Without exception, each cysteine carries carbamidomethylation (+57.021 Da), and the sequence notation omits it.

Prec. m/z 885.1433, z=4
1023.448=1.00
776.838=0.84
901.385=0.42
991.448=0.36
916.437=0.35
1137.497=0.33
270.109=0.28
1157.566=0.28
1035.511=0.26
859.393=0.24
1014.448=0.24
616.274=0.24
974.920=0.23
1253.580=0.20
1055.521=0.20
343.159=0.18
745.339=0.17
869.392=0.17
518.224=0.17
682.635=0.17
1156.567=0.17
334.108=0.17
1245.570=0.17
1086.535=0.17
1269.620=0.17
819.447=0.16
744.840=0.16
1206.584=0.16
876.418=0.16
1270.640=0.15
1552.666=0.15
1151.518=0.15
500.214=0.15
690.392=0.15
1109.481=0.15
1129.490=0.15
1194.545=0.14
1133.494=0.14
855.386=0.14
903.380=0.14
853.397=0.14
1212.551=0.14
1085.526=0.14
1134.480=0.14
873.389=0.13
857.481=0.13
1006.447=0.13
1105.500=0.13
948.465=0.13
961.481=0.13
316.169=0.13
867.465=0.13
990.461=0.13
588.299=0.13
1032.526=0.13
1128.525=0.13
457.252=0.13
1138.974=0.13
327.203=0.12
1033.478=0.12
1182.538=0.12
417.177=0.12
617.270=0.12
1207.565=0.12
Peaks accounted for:
690.392 y6
819.447 y7
948.465 y8
1035.511 y9
1182.538 y10
1253.580 y11
901.385 y16^2+
974.920 y17^2+
1023.448 y18^2+
682.635 y18^3+
1137.497 y21^2+
343.159 b3
903.380 b9
1151.518 b11
1552.666 y13-H2O
776.838 y13-H2O^2+
869.392 y16-CH4SO^2+
991.448 y18-CH4SO^2+
1014.448 y18-H2O^2+
616.274 b6-H2O
1133.494 b11-H2O
1134.480 b11-NH3
270.109 int. PGD
334.108 int. DAM(ox)
417.177 int. FPGD
518.224 int. PGDFT
Potential peptides:
  NVEGSFPGDFTLGGNPFGSSW(ox)DAM(ox)SEETQASKR - unlikely, 35%
  none of these - likely, 65%
Observed mass: 3536.544 Da

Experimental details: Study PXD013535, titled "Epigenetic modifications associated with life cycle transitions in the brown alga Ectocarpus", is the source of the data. Organism of origin: Ectocarpus siliculosus. Conditions of this sample: strain: Ec32; material: histones from isolated nuclei; extract: acid-extracted histones, SDS-PAGE gel band, protease digest. The protease here was trypsin. These are HCD spectra acquired on Q Exactive HF-X.